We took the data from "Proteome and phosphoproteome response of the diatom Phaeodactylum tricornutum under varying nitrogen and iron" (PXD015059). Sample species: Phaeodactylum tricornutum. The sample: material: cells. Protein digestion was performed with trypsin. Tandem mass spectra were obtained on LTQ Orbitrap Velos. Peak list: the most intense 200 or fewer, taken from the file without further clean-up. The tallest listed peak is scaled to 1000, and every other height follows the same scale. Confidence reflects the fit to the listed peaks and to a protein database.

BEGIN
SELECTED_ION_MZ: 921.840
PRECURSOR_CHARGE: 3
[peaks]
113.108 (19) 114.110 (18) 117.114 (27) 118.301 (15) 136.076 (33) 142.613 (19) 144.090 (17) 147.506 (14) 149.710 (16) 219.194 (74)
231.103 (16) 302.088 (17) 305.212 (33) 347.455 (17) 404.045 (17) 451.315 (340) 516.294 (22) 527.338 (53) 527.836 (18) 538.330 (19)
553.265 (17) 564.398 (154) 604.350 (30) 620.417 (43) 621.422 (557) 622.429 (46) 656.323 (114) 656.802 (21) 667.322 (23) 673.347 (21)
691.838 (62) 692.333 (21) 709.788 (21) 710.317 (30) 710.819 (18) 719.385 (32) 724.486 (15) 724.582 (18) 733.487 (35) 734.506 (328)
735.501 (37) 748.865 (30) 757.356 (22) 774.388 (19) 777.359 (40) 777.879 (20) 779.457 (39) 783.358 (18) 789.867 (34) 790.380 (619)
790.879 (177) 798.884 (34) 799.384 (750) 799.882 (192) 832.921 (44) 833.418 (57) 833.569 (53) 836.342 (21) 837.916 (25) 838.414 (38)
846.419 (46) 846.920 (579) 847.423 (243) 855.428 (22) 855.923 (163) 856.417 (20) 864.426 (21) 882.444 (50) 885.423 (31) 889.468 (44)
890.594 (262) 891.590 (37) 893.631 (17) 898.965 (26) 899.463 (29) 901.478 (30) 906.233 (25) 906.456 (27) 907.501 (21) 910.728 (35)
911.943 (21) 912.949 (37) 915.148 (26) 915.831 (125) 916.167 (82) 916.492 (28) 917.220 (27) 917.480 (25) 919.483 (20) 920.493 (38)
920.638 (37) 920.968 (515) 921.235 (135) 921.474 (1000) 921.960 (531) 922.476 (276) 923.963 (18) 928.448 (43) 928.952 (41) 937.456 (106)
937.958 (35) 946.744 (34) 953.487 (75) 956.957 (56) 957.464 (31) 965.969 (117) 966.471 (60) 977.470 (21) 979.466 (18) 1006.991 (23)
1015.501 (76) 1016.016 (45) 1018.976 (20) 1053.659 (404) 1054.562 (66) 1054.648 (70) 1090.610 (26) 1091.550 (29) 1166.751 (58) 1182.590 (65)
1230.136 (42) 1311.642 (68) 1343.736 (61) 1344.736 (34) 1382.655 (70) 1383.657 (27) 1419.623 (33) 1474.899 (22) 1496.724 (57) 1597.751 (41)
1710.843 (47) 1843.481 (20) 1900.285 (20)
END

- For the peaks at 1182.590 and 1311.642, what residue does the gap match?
  Delta = 129.052; match: glutamate (E) (residue mass 129.043).

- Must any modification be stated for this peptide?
  Yes. Mods: an iTRAQ 8-plex tag on the N-terminus and an iTRAQ 8-plex tag on K20.

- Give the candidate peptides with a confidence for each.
  [+304.2054]-ADIDYATQEANTIYGVLGIK[+304.2054] (99%)

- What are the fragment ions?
  tag reporter at 113.108, tag reporter at 114.110, tag reporter at 117.114, immonium Y at 136.076, tag ion at 305.212, y1 at 451.315, y7++ at 527.338, y7++ isotope at 527.836, y2 at 564.398, b3 at 604.350, y3 at 621.422, y3 isotope at 622.429, b4 at 719.385, y4 at 734.506, y5 at 833.569, b5-H2O at 864.426, b5 at 882.444, y6 at 890.594, y6 isotope at 891.590, p-H2O+++ at 915.831, p-H2O+++ isotope at 916.167, b6 at 953.487, y7 at 1053.659, y8 at 1166.751, b8 at 1182.590, b9 at 1311.642, b10 at 1382.655, b10 isotope at 1383.657, b11 at 1496.724, b12 at 1597.751, b13 at 1710.843

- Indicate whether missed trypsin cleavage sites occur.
  No, none.

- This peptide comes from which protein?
  Small ribosomal subunit protein uS3c (rps3, A0T0I5), residues 184 to 203.

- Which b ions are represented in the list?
  b3, b4, b5, b6, b8, b9, b10, b11, b12 and b13.